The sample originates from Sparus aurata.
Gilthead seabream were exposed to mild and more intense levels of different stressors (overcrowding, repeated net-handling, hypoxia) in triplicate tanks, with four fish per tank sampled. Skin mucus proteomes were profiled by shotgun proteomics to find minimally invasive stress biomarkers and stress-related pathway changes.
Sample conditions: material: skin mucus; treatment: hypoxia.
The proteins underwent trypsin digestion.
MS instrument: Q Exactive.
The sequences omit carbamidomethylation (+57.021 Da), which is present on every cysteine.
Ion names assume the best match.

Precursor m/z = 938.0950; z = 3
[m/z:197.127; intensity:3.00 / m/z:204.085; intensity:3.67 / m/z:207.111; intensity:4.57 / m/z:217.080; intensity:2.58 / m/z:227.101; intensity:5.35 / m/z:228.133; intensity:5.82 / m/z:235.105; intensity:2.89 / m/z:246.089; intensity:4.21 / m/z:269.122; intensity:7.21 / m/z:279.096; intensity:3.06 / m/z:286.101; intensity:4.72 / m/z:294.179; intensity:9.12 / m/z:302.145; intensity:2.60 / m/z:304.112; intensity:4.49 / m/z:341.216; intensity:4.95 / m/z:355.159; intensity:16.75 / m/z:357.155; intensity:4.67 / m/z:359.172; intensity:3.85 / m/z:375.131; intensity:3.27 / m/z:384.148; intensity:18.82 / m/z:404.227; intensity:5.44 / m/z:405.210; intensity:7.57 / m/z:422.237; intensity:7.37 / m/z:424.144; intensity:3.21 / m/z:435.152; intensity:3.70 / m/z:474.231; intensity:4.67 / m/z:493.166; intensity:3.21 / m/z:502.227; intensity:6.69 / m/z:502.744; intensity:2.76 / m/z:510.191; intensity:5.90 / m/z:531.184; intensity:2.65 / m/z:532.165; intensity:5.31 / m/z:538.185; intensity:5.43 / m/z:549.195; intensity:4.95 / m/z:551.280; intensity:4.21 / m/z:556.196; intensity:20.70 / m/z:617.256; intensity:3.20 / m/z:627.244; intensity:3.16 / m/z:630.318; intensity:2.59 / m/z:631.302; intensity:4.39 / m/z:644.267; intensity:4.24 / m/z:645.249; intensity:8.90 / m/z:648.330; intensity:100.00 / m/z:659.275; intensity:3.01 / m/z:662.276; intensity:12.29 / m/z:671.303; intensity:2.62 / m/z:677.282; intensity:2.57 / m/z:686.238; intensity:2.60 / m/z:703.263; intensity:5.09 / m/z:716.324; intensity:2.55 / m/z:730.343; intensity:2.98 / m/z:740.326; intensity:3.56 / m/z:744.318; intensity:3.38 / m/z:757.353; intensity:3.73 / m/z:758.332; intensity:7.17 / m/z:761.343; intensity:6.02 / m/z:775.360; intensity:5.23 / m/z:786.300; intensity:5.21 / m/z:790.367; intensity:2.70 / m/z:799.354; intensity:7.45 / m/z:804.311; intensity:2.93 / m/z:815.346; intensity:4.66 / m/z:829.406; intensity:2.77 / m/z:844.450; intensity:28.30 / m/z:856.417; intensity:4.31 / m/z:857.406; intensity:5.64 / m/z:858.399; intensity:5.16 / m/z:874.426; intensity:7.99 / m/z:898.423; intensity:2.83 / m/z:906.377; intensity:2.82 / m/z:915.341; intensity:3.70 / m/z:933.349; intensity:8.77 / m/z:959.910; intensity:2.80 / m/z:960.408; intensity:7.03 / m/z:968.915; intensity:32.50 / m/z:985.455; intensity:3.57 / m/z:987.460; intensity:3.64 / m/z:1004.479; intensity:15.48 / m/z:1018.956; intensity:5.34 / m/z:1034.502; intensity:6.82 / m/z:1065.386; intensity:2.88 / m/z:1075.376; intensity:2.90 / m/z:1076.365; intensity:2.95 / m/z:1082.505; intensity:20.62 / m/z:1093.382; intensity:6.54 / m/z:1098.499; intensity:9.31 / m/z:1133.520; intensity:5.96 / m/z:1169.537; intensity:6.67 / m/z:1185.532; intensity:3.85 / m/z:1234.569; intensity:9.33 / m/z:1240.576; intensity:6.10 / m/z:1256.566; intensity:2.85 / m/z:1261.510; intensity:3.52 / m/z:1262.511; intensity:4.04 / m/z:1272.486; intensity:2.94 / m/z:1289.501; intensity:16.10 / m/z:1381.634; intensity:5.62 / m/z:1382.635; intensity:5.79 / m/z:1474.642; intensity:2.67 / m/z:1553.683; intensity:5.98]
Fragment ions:
| m/z | ion |
|---|---|
| 799.354 | y7 |
| 898.423 | y8 +V |
| 985.455 | y9 +S |
| 1082.505 | y10 +P |
| 1169.537 | y11 +S |
| 1240.576 | y12 +A |
| 1474.642 | y14 +SM(ox) |
| 235.105 | b2 +SF |
| 677.282 | b7-18 |
| 790.367 | b8-18 |
| 207.111 | a2 |
Potential peptides: {"SFSSQSAIVGSRMSM(ox)ASPSVGSMFMAR": "75%", "SFSSQSAIVGSRM(ox)SMASPSVGSMFMAR": "15%"}
Neutral mass: 2811.263 Da